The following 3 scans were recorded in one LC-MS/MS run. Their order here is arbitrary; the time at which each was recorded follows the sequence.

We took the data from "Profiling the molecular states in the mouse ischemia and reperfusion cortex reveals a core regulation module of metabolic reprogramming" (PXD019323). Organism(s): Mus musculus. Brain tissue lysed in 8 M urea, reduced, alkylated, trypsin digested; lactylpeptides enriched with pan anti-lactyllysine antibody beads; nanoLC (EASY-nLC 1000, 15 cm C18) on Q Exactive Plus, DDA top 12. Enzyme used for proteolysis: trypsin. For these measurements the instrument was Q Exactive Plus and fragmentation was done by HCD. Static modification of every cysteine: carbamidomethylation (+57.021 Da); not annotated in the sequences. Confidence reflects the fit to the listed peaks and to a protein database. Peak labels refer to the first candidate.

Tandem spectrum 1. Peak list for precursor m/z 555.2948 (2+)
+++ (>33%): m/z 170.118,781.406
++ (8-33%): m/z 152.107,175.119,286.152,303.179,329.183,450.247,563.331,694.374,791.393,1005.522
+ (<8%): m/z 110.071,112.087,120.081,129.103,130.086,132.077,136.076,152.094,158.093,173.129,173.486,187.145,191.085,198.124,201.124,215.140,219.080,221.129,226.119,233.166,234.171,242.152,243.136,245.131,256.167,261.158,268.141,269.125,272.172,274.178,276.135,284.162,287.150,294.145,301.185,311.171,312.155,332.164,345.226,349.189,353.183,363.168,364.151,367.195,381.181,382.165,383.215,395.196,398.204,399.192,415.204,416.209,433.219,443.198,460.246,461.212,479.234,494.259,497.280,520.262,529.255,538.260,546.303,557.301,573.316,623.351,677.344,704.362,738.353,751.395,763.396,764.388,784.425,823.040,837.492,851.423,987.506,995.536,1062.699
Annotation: 175.119 (y1 +R), 303.179 (y2 +Q), 450.247 (y3 +F), 563.331 (y4 +L), 694.374 (y5 +M), 781.406 (y6 +S), 995.536 (y7 +K(hib)), 329.183 (b2 +NK(hib)), 158.093 (y1-17), 286.152 (y2-17), 433.219 (y3-17), 546.303 (y4-17), 677.344 (y5-17), 763.396 (y6-18), 311.171 (b2-18), 312.155 (b2-17), 398.204 (b3-18), 399.192 (b3-17), 301.185 (a2), 191.085 (int SM-28), 219.080 (int SM), 245.131 (int ML), 276.135 (int FQ), 332.164 (int SML), 479.234 (int SMLF), 520.262 (int MLFQ), 112.087 (Imm-R-17), 120.081 (Imm-F)
Matches:
- NK(hib)SMLFQR | 90%
Eluted at 23.3 min

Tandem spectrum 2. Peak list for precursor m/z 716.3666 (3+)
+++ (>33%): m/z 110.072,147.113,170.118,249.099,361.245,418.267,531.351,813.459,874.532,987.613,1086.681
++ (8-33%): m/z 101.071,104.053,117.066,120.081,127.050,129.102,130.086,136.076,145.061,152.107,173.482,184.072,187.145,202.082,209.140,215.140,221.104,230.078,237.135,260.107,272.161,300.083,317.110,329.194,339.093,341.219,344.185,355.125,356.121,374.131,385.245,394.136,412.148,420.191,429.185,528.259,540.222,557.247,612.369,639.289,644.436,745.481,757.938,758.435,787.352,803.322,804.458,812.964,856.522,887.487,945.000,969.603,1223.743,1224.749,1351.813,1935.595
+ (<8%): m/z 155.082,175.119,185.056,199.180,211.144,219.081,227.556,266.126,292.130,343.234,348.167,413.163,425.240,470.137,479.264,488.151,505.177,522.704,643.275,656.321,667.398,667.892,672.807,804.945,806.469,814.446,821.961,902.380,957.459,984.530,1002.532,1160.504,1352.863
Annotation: 147.113 (y1 +K), 361.245 (y2 +K(hib)), 418.267 (y3 +G), 531.351 (y4 +I), 644.436 (y5 +L), 745.481 (y6 +T), 874.532 (y7 +E), 987.613 (y8 +I), 1086.681 (y9 +V), 1223.743 (y10 +H), 612.369 (y10^2), 1351.813 (y11 +Q), 757.938 (y12^2 +Y), 821.961 (y13^2 +Q), 887.487 (y14^2 +M), 945.000 (y15^2 +D), 145.061 (b2 +GS), 374.131 (b4 +ND), 505.177 (b5 +M), 129.102 (y1-18), 130.086 (y1-17), 343.234 (y2-18), 856.522 (y7-18), 969.603 (y8-18), 667.398 (y11-18^2), 667.892 (y11-17^2), 812.964 (y13-18^2), 813.459 (y13-17^2), 127.050 (b2-18), 356.121 (b4-18), 488.151 (b5-17), 522.704 (b9-17^2), 117.066 (a2), 184.072 (int SN-18), 187.145 (int TL-28), 202.082 (int SN), 209.140 (int HV-28), 215.140 (int TL), 230.078 (int ND), 237.135 (int HV), 260.107 (int MQ), 266.126 (int QH), 272.161 (int GK(hib)), 292.130 (int QY), 317.110 (int SND), 344.185 (int IET), 385.245 (int IGK(hib)), 420.191 (int QYQ), 479.264 (int HVIE), 528.259 (int YQHV), 557.247 (int QYQH), 101.071 (Imm-Q), 104.053 (Imm-M), 110.072 (Imm-H), 136.076 (Imm-Y), 758.435 (y12^2+i), 1224.749 (y10+i)
Matches:
- GSNDMQYQHVIETLIGK(hib)K | 90%
Eluted at 42.1 min

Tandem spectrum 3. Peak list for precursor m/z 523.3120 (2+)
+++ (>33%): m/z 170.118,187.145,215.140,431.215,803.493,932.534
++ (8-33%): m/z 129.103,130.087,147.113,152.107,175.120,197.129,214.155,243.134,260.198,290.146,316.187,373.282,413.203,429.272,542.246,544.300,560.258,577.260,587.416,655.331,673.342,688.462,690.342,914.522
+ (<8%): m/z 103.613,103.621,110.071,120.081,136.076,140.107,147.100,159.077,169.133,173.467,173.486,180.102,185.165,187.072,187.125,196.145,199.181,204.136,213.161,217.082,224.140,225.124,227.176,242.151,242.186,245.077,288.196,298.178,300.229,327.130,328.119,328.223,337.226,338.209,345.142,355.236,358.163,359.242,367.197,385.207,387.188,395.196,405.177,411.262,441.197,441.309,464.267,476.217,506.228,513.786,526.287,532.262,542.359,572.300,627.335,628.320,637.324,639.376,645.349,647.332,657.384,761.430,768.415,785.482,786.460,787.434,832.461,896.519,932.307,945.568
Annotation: 147.113 (y1 +K), 260.198 (y2 +I), 373.282 (y3 +L), 587.416 (y4 +K(hib)), 688.462 (y5 +T), 803.493 (y6 +D), 932.534 (y7 +E), 243.134 (b2 +LE), 358.163 (b3 +D), 673.342 (b5 +TK(hib)), 129.103 (y1-18), 130.087 (y1-17), 242.186 (y2-18), 785.482 (y6-18), 786.460 (y6-17), 914.522 (y7-18), 225.124 (b2-18), 441.197 (b4-18), 655.331 (b5-18), 768.415 (b6-18), 385.207 (b6-17^2), 215.140 (a2), 645.349 (a5), 199.181 (int LI-28), 217.082 (int DT), 227.176 (int LI), 245.077 (int ED), 298.178 (int TK(hib)-18), 300.229 (int K(hib)L-28), 316.187 (int TK(hib)), 328.223 (int K(hib)L), 411.262 (int TK(hib)L-18), 413.203 (int DTK(hib)-18), 429.272 (int TK(hib)L), 431.215 (int DTK(hib)), 441.309 (int K(hib)LI), 542.359 (int TK(hib)LI), 544.300 (int DTK(hib)L), 560.258 (int EDTK(hib))
Matches:
- LEDTK(hib)LIK | 90%
Eluted at 20.5 min